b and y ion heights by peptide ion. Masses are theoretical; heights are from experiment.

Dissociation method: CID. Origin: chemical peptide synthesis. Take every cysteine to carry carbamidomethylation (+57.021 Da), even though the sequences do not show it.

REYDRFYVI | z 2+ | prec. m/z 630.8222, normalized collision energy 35
1104.536:140 (y8+)
975.493:160 (y7+)
812.430:40 (y6+)
720.342:40 (b5+)
697.403:990 (y5+)
565.275:620 (b8++)
564.241:1000 (b4+)
552.772:10 (y8++)
541.302:20 (y4+)
515.741:340 (b7++)
449.214:50 (b3+)
434.209:70 (b6++)
360.675:220 (b5++)
286.151:80 (b2+)
282.624:30 (b4++)
231.170:40 (y2+)

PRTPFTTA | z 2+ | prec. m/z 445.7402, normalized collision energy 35
801.425:62 (b7+)
700.378:677 (b6+)
637.319:83 (y6+)
599.330:323 (b5+)
536.271:73 (y5+)
439.219:21 (y4+)
401.216:1000 (b7++)
355.209:83 (b3+)
350.692:135 (b6++)
300.169:42 (b5++)
292.150:83 (y3+)
254.161:94 (b2+)
191.103:365 (y2+)

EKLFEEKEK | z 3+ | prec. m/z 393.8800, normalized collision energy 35
525.795:1000 (y8++)
461.748:154 (y7++)
388.695:77 (b6++)
371.229:154 (b3+)
267.150:154 (y4++)
258.145:231 (b2+)

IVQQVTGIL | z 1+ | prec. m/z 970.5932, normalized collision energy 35
839.499:1000 (b8+)
758.441:20 (y7+)
726.414:120 (b7+)
669.393:40 (b6+)
568.345:70 (b5+)
469.277:10 (b4+)

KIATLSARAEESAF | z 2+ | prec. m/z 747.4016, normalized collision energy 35
1365.701:130 (y13+)
1257.680:10 (b12+)
1252.617:310 (y12+)
1181.580:140 (y11+)
1170.648:60 (b11+)
1080.532:130 (y10+)
1041.605:110 (b10+)
967.448:360 (y9+)
912.562:40 (b9+)
880.416:70 (y8+)
841.525:60 (b8+)
809.379:50 (y7+)
685.424:80 (b7+)
683.354:80 (y13++)
664.862:1000 (b13++)
653.278:40 (y6+)
629.344:280 (b12++)
614.387:60 (b6+)
585.828:210 (b11++)
582.241:60 (y5+)
540.770:20 (y10++)
527.355:130 (b5+)
521.306:40 (b10++)
484.228:20 (y9++)
453.198:10 (y4+)
414.271:20 (b4+)
313.223:20 (b3+)
242.186:10 (b2+)

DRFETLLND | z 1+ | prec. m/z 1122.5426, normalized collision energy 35
1007.516:1000 (y8+)
989.505:400 (b8+)
875.462:50 (b7+)
851.415:10 (y7+)
762.378:30 (b6+)
649.294:10 (b5+)
548.246:50 (b4+)

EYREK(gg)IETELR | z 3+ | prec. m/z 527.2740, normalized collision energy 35
933.479:10 (b6+)
820.395:30 (b5+)
760.420:180 (y6+)
725.886:10 (y10++)
703.352:10 (b10++)
647.336:1000 (y5+)
644.354:70 (y9++)
582.288:30 (b8++)
578.257:40 (b4+)
566.304:30 (y8++)
531.764:70 (b7++)
518.293:490 (y4+)
467.243:200 (b6++)
449.214:210 (b3+)
417.246:110 (y3+)
410.701:40 (b5++)
380.714:60 (y6++)
324.172:10 (y5++)
289.632:30 (b4++)
288.203:250 (y2+)
259.650:10 (y4++)
175.119:30 (y1+)

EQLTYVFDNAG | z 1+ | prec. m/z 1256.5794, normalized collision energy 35
1181.547:1000 (b10+)
1110.510:178 (b9+)
999.478:100 (y9+)
996.467:144 (b8+)
886.394:56 (y8+)
881.440:156 (b7+)
785.346:100 (y7+)
734.372:244 (b6+)
635.304:22 (b5+)
622.283:122 (y6+)
523.215:44 (y5+)

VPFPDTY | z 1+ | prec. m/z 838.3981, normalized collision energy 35
739.330:390 (y6+)
657.324:130 (b6+)
642.277:540 (y5+)
556.277:210 (b5+)
495.209:1000 (y4+)
441.250:10 (b4+)
398.156:20 (y3+)
344.197:100 (b3+)
283.129:70 (y2+)

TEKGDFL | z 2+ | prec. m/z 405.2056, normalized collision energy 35
708.356:70 (y6+)
678.309:1000 (b6+)
579.314:560 (y5+)
531.241:140 (b5+)
451.219:20 (y4+)
394.197:20 (y3+)
359.193:50 (b3+)
339.658:160 (b6++)
279.170:120 (y2+)
231.098:240 (b2+)
132.102:240 (y1+)

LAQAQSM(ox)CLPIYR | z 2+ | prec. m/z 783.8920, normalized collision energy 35
1392.665:90 (b12+)
1254.597:150 (y10+)
1229.602:120 (b11+)
1183.560:150 (y9+)
1116.518:20 (b10+)
1055.501:330 (y8+)
1019.465:470 (b9+)
968.469:100 (y7+)
906.381:50 (b8+)
821.434:120 (y6+)
746.350:40 (b7+)
727.350:50 (y12++)
691.831:180 (y11++)
661.403:80 (y5+)
627.802:40 (y10++)
599.315:20 (b6+)
548.319:1000 (y4+)
512.283:60 (b5+)
451.266:20 (y3+)
384.224:50 (b4+)
338.182:110 (y2+)
313.187:50 (b3+)

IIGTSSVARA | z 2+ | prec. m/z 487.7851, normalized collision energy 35
861.479:30 (y9+)
748.395:1000 (y8+)
691.373:50 (y7+)
658.377:30 (b7+)
590.326:160 (y6+)
559.309:10 (b6+)
503.294:110 (y5+)
472.277:50 (b5+)
443.261:180 (b9++)
431.243:50 (y9++)
416.262:50 (y4+)
385.245:80 (b4+)
317.193:70 (y3+)
284.197:30 (b3+)
246.156:30 (y2+)
227.175:260 (b2+)